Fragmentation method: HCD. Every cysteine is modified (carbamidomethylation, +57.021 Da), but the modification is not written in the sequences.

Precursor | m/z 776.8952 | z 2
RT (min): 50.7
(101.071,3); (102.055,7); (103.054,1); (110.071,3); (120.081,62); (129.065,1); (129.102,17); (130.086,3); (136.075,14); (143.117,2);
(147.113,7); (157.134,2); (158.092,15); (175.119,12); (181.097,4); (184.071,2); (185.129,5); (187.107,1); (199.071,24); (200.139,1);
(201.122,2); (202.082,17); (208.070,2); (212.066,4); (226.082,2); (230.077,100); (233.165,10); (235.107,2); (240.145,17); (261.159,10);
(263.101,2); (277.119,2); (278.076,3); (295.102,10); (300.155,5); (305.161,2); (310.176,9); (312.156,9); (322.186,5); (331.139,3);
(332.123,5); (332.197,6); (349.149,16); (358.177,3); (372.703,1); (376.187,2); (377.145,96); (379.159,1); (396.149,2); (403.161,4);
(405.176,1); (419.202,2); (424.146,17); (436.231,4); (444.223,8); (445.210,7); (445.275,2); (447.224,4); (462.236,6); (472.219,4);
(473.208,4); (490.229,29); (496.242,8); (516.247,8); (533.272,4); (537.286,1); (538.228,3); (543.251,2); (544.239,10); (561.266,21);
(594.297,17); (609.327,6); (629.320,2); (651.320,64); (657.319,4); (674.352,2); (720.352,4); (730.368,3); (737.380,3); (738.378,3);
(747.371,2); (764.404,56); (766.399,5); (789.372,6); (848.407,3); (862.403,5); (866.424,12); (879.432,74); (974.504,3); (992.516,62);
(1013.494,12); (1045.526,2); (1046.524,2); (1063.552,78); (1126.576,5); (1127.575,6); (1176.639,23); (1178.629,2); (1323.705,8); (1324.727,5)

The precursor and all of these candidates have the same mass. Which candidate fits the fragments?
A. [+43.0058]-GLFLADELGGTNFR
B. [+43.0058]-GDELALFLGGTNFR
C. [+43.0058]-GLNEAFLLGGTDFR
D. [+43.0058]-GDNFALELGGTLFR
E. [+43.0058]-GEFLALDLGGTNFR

Best fit: E
The counts of b and y ions that match are 9 for A, 8 for B, 2 for C, 2 for D and 17 for E.

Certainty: 99%
Matched peaks: 102.055: imm(E), 120.081: imm(F), 157.134: internal LA-CO, 158.092: y1-NH3, 175.119: y1, 185.129: internal LA, 202.082: a2, 212.066: b2-H2O, 230.077: b2, 233.165: internal FL-CO, 261.159: internal FL, 277.119: internal EF, 300.155: internal ALD, 305.161: y2-NH3, 322.186: y2, 332.197: internal FLA, 349.149: a3, 377.145: b3, 419.202: y3-NH3, 436.231: y3, 462.236: a4, 472.219: b4-H2O, 490.229: b4, 533.272: a5, 543.251: b5-H2O, 561.266: b5, 594.297: y5, 651.320: y6, 674.352: b6, 747.371: y7-NH3, 764.404: y7, 789.372: b7, 862.403: y8-NH3, 879.432: y8, 974.504: y9-H2O, 992.516: y9, 1046.524: y10-NH3, 1063.552: y10, 1176.639: y11, 1323.705: y12